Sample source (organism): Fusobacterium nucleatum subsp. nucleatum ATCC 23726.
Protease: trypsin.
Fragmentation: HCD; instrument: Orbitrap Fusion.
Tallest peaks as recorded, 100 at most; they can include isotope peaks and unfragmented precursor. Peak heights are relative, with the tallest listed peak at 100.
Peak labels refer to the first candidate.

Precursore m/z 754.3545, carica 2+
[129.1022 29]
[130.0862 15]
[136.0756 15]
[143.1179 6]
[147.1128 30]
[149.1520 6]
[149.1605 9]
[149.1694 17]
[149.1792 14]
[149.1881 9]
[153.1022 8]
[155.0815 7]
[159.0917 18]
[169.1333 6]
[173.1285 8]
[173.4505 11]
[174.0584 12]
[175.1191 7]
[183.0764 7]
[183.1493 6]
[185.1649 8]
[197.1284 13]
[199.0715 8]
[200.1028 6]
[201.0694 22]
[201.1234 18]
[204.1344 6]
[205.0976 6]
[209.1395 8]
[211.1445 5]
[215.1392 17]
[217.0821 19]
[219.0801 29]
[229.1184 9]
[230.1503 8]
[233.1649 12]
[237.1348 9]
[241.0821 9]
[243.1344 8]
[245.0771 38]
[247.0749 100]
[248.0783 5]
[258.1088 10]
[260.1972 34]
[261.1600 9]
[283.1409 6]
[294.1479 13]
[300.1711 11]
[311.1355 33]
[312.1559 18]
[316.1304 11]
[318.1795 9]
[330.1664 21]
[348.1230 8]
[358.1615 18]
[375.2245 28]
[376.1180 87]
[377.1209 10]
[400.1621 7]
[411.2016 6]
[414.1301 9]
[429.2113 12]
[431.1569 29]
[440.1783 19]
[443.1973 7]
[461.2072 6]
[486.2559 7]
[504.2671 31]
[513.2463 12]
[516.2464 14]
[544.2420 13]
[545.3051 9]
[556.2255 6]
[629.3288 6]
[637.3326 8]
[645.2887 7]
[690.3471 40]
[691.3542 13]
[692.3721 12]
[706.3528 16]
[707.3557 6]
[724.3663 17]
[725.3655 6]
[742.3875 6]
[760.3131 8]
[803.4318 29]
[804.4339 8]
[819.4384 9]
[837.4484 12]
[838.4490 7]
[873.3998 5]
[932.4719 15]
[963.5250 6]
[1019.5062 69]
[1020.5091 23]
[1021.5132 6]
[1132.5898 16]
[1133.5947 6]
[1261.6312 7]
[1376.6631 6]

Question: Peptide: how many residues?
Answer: 12 residues long.

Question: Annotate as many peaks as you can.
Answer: 147.1128 [y1+]; 260.1972 [y2+]; 375.2245 [y3+]; 504.2671 [y4+]; 690.3471 [y5+]; 803.4318 [y6+]; 932.4719 [y7+]; 1019.5062 [y8+]; 1132.5898 [y9+]; 1261.6312 [y10+]; 1376.6631 [y11+]; 247.0749 [b2+]; 376.1180 [b3+]; 129.1022 [y1-H2O+]; 130.0862 [y1-NH3+]; 486.2559 [y4-H2O+]; 219.0801 [a2+]; 348.1230 [a3+]; 312.1559 [internal EIS-H2O]; 330.1664 [internal EIS]; 358.1615 [internal DEI]; 411.2016 [internal ELW-H2O]; 429.2113 [internal ELW]; 431.1569 [internal WED]; 516.2464 [internal SELW]; 544.2420 [internal LWED]; 159.0917 [Imm-W]; 248.0783 [b2+ M+1]; 377.1209 [b3+ M+1]; 691.3542 [y5+ M+1]; 804.4339 [y6+ M+1]; 1020.5091 [y8+ M+1]; 1021.5132 [y8+ M+2]; 1133.5947 [y9+ M+1]

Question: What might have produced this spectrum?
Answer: MDEISELWEDLK, confident, 99%

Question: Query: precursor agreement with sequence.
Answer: We calculate m/z 754.3529, so the error is +2.1 ppm.